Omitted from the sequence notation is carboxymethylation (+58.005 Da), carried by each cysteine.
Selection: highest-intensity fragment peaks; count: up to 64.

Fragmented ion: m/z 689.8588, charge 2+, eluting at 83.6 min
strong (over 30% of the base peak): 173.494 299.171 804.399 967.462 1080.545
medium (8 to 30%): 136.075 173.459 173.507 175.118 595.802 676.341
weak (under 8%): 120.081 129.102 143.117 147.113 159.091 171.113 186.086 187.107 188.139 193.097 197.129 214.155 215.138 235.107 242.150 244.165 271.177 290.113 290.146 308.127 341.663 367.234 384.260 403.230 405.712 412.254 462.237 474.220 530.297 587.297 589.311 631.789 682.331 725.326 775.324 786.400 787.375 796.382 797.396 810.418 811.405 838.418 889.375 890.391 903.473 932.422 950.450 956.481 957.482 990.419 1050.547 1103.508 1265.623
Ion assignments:
175.118,y1
290.146,y2
403.230,y3
589.311,y4
676.341,y5
804.399,y6
967.462,y7
1080.545,y8
1265.623,y10
171.113,b2
299.171,b3
412.254,b4
787.375,y6-NH3
595.802,y9-H2O²⁺
143.117,a2
271.177,a3
384.260,a4
186.086,int(GQ)
214.155,int(QI-CO)
242.150,int(QI)
462.237,int(GQIY)
136.075,Y immonium
159.091,W immonium
ID: LGQIYQSWLDR [firm, 99%]
Precursor error: -0.8 ppm
Explained intensity: 57%
Bonds covered: 10 of 10
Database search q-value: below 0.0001

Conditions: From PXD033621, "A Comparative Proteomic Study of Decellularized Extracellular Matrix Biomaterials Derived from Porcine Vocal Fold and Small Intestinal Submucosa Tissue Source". This sample is of Sus scrofa origin. The sample was digested using trypsin. The peptides were measured on Orbitrap Fusion.